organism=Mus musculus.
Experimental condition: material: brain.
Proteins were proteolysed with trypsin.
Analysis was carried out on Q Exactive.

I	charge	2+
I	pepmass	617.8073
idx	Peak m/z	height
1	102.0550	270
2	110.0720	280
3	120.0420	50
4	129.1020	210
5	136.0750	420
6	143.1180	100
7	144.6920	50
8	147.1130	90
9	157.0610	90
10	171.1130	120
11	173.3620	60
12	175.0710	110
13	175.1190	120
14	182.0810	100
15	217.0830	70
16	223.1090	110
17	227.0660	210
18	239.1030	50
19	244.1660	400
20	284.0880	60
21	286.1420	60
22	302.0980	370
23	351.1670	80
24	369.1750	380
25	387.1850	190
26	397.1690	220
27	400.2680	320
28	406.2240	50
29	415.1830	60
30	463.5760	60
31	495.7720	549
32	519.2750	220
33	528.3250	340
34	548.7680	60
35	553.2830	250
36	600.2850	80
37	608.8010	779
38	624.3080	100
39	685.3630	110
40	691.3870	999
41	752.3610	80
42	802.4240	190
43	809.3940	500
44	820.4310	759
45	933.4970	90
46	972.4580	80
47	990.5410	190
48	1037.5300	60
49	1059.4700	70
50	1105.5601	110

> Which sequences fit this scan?
EN[+0.9840]GLEYQRPK
Assignment confidence: 99%

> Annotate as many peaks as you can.
a1 102.0550, y1-H2O 129.1020, immonium Y 136.0750, internal GL-CO 143.1180, y1 147.1130, internal GL 171.1130, a2 217.0830, b2-H2O 227.0660, y2 244.1660, b3-H2O 284.0880, internal N[+0.9840]GL 286.1420, b3 302.0980, a4 387.1850, b4-H2O 397.1690, y3 400.2680, b4 415.1830, y8^2 495.7720, y4 528.3250, y9^2 553.2830, prec-H2O^2 608.8010, y5 691.3870, y6-H2O 802.4240, y6 820.4310, y8 990.5410, y9 1105.5601

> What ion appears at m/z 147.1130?
m/z 147.1130 is labelled y1, which refers to the last residue (K), charge 1+.

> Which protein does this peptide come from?
Junctophilin-3 (Jph3, Q9ET77), residues 427 to 436.

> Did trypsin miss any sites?
Count: 0.